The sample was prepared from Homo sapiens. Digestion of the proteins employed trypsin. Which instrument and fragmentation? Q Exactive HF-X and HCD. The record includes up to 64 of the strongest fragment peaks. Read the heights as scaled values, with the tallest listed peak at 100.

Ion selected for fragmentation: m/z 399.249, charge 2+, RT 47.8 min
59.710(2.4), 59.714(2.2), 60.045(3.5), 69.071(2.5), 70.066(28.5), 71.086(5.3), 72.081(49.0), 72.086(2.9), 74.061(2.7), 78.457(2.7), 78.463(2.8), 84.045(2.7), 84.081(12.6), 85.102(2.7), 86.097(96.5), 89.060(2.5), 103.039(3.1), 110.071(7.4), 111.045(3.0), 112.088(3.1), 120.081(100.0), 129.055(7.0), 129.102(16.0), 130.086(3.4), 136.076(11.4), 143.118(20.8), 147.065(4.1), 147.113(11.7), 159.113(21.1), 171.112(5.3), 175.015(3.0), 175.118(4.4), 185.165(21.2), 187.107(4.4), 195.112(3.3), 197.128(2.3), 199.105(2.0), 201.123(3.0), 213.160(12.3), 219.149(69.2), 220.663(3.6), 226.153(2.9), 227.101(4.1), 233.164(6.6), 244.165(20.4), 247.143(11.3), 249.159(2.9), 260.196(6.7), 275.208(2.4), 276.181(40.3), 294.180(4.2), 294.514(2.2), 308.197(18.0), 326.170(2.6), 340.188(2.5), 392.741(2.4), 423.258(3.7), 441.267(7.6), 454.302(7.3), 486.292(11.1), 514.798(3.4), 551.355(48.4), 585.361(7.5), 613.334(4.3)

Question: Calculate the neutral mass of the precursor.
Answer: 796.483 Da; that is (m/z − 1.00728) times 2.

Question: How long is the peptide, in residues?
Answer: 7 residues in total.

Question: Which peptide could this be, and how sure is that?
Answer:
- FVPPIPK: probable

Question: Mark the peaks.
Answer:
ion	m/z
y1 +K	147.113
y2 +P	244.165
y4 +PI	454.302
y5 +P	551.355
y5²⁺	276.181
b2 +FV	247.143
y1-H2O	129.102
y1-NH3	130.086
y2-H2O	226.153
a2	219.149
internal PP	195.112
internal VP	197.128
internal VPP	294.180
internal PPI	308.197
immonium P	70.066
immonium V	72.081
immonium K-NH3	84.081
immonium L/I	86.097
immonium F	120.081

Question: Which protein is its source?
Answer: Fidgetin-like protein 1 (FIGNL1, Q6PIW4), residues 340 to 346.